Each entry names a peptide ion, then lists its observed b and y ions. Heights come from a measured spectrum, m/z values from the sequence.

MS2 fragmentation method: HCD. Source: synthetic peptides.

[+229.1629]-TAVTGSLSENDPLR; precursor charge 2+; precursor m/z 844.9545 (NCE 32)
175.119 140 y1
331.218 110 b1
385.256 999 y3
402.255 150 b2
500.283 10 y4
501.323 170 b3
602.371 80 b4
614.326 50 y5
659.393 40 b5
746.425 60 b6
830.400 20 y7
859.509 70 b7
943.484 10 y8
946.541 40 b8
1030.516 20 y9
1075.583 40 b9
1087.538 70 y10
1188.585 130 y11
1287.654 80 y12
1304.653 420 b11
1358.691 80 y13
1514.790 30 b13

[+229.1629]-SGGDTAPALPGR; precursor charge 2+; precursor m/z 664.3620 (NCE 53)
175.119 999 y1
232.140 90 y2
317.202 258 b1
329.193 584 y3
374.224 101 b2
431.245 146 b3
442.277 67 y4
513.314 22 y5
546.272 977 b4
610.367 79 y6
647.320 438 b5
681.404 22 y7
718.357 314 b6
782.452 56 y8
815.410 45 b7
886.447 22 b8

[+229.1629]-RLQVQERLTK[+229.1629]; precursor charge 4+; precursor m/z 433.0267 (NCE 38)
193.639 166 b1^2+
239.165 21 y2^2+
250.181 42 b2^2+
314.211 125 b3^2+
363.745 135 b4^2+
373.758 229 y4^2+
376.276 739 y1
380.566 291 b7^3+
386.271 42 b1
418.261 104 b8^3+
427.774 520 b5^2+
438.279 291 y5^2+
451.944 83 b9^3+
477.323 864 y2
492.295 593 b6^2+
499.355 291 b2
502.309 999 y6^2+
551.843 593 y7^2+
570.346 42 b7^2+
590.407 323 y3
615.872 146 y8^2+
627.414 21 b3
672.414 125 y9^2+
677.412 42 b9^2+

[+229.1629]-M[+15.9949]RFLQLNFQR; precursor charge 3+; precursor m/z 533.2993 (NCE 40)
175.119 999 y1
267.157 40 b2^2+
303.178 130 y2
340.691 10 b3^2+
377.206 20 b1
397.233 30 b4^2+
450.246 240 y3
461.263 80 b5^2+
517.805 30 b6^2+
564.289 589 y4
574.826 90 b7^2+
611.346 440 y9^2+
677.373 589 y5
680.375 200 b3
805.432 400 y6
918.516 220 y7
1065.584 220 y8
1148.645 10 b7

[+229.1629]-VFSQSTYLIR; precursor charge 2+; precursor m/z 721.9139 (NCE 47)
175.119 999 y1
288.203 120 y2
329.239 639 b1
401.287 100 y3
476.307 390 b2
563.339 290 b3
564.350 140 y4
665.398 30 y5
691.398 250 b4
752.430 60 y6
778.430 220 b5
879.477 170 b6
880.489 90 y7
967.521 60 y8
1042.541 40 b7
1114.589 80 y9

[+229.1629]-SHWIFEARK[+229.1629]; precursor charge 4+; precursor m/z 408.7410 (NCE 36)
227.634 60 b2^2+
266.692 30 y2^2+
302.211 440 y3^2+
317.202 480 b1
320.674 180 b3^2+
366.732 70 y4^2+
376.276 310 y1
377.216 40 b4^2+
440.266 549 y5^2+
454.261 999 b2
496.808 809 y6^2+
589.848 210 y7^2+
640.340 70 b3

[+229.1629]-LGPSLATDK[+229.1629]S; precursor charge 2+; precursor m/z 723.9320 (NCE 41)
343.254 709 b1
400.276 470 b2
463.308 999 y2
497.328 40 b3
578.335 200 y3
584.361 330 b4
671.411 40 b9^2+
679.382 320 y4
697.445 250 b5
750.419 280 y5
768.482 170 b6
863.504 100 y6
869.529 70 b7
950.536 80 y7
984.556 270 b8
1047.588 150 y8
1104.610 250 y9